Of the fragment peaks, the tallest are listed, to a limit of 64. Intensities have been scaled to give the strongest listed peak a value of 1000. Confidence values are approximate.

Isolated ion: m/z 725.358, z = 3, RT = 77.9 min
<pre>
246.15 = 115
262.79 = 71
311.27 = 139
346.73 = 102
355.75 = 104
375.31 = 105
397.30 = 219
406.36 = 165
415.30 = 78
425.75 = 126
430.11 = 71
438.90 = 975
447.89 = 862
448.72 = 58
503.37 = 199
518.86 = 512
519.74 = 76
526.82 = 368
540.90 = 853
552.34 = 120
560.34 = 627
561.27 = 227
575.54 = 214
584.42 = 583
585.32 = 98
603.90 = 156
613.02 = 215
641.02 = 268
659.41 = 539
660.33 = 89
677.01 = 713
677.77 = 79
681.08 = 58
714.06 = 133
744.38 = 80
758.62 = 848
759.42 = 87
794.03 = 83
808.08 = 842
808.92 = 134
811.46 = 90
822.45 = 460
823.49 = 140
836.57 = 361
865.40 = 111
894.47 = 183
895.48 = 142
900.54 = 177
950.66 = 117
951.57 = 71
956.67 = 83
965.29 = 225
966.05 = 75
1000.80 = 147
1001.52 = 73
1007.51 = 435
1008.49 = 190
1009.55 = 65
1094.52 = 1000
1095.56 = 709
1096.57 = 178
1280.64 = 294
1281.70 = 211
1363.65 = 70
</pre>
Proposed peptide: (+229.16)-NAHS(-18.01)ATTWSGQYVGGAEAR, 50%; alternatively (+229.16)-NAHSATT(-18.01)WSGQYVGGAEAR, 25%; alternatively (+229.16)-NAHSAT(-18.01)TWSGQYVGGAEAR, 10%
Protein: Streptavidin (P22629)
Fragment annotation (best match): 246.15: y(2), 311.27: b(4)²⁺, 346.73: b(5)²⁺, 375.31: y(3), 397.30: b(2)-H2O or b(6)²⁺, 415.30: b(2), 447.89: b(7)²⁺, 503.37: y(5), 540.90: b(8)²⁺, 552.34: b(3), 560.34: y(6), 561.27: y(6)+i, 575.54: b(9)-H2O²⁺, 584.42: b(9)²⁺, 603.90: b(10)-H2O²⁺, 613.02: b(10)²⁺, 641.02: y(12)²⁺, 659.41: y(7), 660.33: y(7)+i, 677.01: b(11)²⁺, 758.62: b(12)²⁺, 808.08: b(13)²⁺, 822.45: y(8), 823.49: y(8)+i, 836.57: b(14)²⁺, 865.40: b(15)²⁺, 894.47: b(7), 900.54: b(16)²⁺, 965.29: b(17)²⁺, 1000.80: b(18)²⁺, 1007.51: y(10), 1008.49: y(10)+i, 1094.52: y(11), 1095.56: y(11)+i, 1280.64: y(12), 1281.70: y(12)+i, 1363.65: y(13)-H2O

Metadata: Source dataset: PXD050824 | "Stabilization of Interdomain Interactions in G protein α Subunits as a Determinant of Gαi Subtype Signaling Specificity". Sample origin: Homo sapiens. Digestion enzyme: trypsin. Acquisition: CID on Orbitrap Fusion. Expect fragment mass errors of up to 0.5 m/z.